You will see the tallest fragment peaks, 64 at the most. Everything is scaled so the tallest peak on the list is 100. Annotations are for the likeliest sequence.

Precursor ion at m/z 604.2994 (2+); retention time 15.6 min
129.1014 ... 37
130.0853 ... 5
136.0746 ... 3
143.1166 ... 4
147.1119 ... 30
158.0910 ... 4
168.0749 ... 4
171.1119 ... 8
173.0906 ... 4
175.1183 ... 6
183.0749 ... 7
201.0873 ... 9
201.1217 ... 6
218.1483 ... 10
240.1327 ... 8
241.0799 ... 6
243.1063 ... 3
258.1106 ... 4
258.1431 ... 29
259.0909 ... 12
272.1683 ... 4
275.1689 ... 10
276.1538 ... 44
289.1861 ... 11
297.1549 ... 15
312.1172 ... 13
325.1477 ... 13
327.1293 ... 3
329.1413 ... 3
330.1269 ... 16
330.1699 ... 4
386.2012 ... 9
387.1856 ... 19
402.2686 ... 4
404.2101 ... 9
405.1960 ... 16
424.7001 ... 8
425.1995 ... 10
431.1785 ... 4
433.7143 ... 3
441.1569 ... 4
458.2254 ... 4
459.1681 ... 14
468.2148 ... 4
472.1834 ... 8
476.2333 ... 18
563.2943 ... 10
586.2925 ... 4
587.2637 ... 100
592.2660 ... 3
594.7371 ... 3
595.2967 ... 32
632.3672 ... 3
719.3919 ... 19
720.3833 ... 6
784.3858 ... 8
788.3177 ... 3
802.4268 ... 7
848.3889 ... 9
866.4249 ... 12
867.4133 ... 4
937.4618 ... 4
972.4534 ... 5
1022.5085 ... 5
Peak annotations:
* 129.1014 = y1-H2O
* 130.0853 = y1-NH3
* 147.1119 = y1
* 158.0910 = a2
* 168.0749 = b2-H2O
* 201.1217 = y2-NH3
* 218.1483 = y2
* 243.1063 = b3
* 289.1861 = y3
* 325.1477 = b4-NH3
* 402.2686 = y4
* 425.1995 = y8-NH3²⁺
* 433.7143 = y8²⁺
* 472.1834 = b5-NH3
* 595.2967 = parent-H2O²⁺
* 632.3672 = y6
* 719.3919 = y7
* 788.3177 = b8-H2O
* 802.4268 = y8-CH4SO
* 866.4249 = y8
* 972.4534 = b10-H2O
* 1022.5085 = y10
Top candidate: QGGVM(ox)STEIAAK
Conf.: 90%
Mods: oxidation on M5; Calculated monoisotopic mass: 1206.5914 Da; Error: -5.9 ppm; Explained intensity: 33%; From protein: Nitric oxide synthase-interacting protein homolog (R05G6.4, Q21755); Position in protein: 141-152; Neutral mass: 1206.584 Da

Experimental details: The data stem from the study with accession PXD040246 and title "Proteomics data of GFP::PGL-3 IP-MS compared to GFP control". Origin (species): Caenorhabditis elegans. Embryo extracts incubated with GFP-Trap beads, washed, boiled in SDS buffer, SDS-PAGE and in-gel digestion; nanoLC (C18, 73-min gradient) on Orbitrap Exploris 480 with FAIMS Pro (CV -45/-65), DDA, label-free quantification. Sample conditions: material: embryos; treatment: heat stress (26 °C); extract: GFP-Trap immunoprecipitation. The proteins underwent trypsin digestion. Mass spectrometer Orbitrap Exploris 480, fragmentation HCD.